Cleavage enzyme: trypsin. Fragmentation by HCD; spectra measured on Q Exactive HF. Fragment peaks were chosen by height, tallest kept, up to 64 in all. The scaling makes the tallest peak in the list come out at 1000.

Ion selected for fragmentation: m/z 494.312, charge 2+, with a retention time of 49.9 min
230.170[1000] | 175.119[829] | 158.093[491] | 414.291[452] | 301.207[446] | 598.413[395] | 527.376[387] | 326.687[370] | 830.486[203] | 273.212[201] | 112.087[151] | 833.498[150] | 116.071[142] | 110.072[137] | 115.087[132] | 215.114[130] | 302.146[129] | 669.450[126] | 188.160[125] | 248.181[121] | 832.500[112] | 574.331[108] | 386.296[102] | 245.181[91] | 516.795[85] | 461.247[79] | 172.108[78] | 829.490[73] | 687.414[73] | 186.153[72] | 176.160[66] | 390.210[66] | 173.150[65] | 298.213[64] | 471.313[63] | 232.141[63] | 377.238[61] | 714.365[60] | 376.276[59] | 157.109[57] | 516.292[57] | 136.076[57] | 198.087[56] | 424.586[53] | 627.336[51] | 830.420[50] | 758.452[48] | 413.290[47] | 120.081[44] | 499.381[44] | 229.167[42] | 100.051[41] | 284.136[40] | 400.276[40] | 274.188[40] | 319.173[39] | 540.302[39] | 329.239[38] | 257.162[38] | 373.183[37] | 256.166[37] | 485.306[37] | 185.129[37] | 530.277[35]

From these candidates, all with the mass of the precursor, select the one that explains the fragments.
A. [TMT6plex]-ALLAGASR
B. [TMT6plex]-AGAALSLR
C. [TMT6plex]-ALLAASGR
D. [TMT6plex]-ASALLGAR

[TMT6plex]-ALLAASGR (C).

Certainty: 0.99
Ion assignments:
112.087: R-NH3 immonium
157.109: y1-H2O
158.093: y1-NH3
175.119: y1
185.129: int LA
215.114: y2-NH3
230.170: whole tag
232.141: y2
256.166: int LAA
273.212: a1
298.213: int LLA
301.207: b1
302.146: y3-NH3
319.173: y3
373.183: y4-NH3
386.296: a2
390.210: y4
414.291: b2
461.247: y5
485.306: precursor-H2O^2
499.381: a3
527.376: b3
574.331: y6
598.413: b4
669.450: b5
687.414: y7